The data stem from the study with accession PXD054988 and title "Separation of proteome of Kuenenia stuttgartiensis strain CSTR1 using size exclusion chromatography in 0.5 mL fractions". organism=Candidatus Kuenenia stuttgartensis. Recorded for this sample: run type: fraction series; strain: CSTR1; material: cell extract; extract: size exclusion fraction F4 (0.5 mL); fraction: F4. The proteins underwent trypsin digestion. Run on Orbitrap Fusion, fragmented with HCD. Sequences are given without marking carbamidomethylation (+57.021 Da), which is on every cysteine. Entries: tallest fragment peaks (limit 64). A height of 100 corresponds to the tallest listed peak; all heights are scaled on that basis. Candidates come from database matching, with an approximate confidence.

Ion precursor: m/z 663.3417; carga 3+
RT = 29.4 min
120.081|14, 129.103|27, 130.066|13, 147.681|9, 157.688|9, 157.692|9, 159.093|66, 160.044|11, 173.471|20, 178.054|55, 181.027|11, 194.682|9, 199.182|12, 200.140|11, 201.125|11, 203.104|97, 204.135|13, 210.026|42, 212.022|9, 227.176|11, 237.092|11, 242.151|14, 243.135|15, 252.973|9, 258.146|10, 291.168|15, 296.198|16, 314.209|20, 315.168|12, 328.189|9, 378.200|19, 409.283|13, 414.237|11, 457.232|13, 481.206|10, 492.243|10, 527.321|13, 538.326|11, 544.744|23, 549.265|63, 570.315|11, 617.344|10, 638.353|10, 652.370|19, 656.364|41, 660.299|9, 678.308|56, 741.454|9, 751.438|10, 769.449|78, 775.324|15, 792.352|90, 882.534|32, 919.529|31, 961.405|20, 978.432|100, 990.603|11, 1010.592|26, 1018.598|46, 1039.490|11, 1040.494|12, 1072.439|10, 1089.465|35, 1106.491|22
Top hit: AKDVLELLQWNEGNSSGK, probability 0.99
Calculated monoisotopic mass: 1987.0011 Da; Bond coverage: 15 of 17; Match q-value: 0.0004; From protein: Pre-heme d1 synthase (moaA, Q1Q045); Position in protein: 280-297; Protein's organism: Kuenenia stuttgartiensis; Neutral mass: 1987.003 Da; Order not shown by the fragments: A1-K2, G17-K18
Ions assigned: 129.103 = y1-H2O, 159.093 = imm(W), 199.182 = internal-LL-CO, 200.140 = b2, 204.135 = y2, 227.176 = internal-LL, 242.151 = internal-LQ, 243.135 = internal-LE, 291.168 = y3, 315.168 = b3, 328.189 = internal-DVL, 378.200 = y4, 414.237 = b4, 457.232 = internal-DVLE, 481.206 = y9-NH3²⁺, 492.243 = y5, 527.321 = b5, 544.744 = y10-H2O²⁺, 549.265 = y6, 638.353 = b6-H2O, 656.364 = b6, 660.299 = y7-H2O, 678.308 = y7, 741.454 = a7, 751.438 = b7-H2O, 769.449 = b7, 775.324 = y8-NH3, 792.352 = y8, 882.534 = b8, 961.405 = y9-NH3, 978.432 = y9, 1010.592 = b9, 1089.465 = y10-NH3, 1106.491 = y10